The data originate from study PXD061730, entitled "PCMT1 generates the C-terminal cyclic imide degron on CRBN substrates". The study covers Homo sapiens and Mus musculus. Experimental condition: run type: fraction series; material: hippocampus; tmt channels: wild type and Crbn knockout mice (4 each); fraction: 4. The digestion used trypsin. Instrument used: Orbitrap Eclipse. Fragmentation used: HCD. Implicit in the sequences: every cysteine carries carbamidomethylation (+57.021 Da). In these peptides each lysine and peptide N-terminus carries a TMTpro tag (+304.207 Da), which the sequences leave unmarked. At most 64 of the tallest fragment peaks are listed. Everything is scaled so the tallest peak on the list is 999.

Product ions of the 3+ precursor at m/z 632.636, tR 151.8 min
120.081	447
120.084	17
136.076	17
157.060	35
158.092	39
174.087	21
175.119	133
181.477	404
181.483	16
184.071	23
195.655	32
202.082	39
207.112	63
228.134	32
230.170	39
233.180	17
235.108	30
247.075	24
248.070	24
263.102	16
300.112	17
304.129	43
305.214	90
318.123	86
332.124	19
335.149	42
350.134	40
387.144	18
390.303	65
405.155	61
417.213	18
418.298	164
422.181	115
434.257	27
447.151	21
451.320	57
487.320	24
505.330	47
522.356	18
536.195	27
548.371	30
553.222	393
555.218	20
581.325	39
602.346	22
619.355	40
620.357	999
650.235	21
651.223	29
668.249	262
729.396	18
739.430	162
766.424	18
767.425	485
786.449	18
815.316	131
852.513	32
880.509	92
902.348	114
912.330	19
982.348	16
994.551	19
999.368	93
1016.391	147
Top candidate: ISDFLNSFDMSCR
How sure: 99%
Modified residues: only the fixed ones
Elemental formula: C75[13C]7H127N19[15N]2O26S2
Monoisotopic mass: 1894.8878 Da
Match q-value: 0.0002
Protein: Protein BRICK1 (Brk1, Q91VR8)
Order not shown by the fragments: none
Fragment assignments: 120.081 imm. F, 158.092 y1-NH3, 174.087 internal NS-CO, 175.119 y1, 184.071 internal NS-H2O, 202.082 internal NS, 207.112 internal SF-CO, 228.134 internal LN, 235.108 internal SF, 247.075 internal DM, 248.070 internal SC, 263.102 internal DF, 305.214 intact tag, 318.123 y2-NH3, 332.124 internal SDF-H2O, 335.149 y2, 350.134 internal SDF, 390.303 a1, 405.155 y3-NH3, 418.298 b1, 422.181 y3, 487.320 b2-H2O, 505.330 b2, 536.195 y4-NH3, 553.222 y4, 602.346 b3-H2O, 620.357 b3, 650.235 y5-H2O, 651.223 y5-NH3, 668.249 y5, 739.430 a4, 767.425 b4, 815.316 y6, 852.513 a5, 880.509 b5, 902.348 y7, 994.551 b6, 999.368 y8-NH3, 1016.391 y8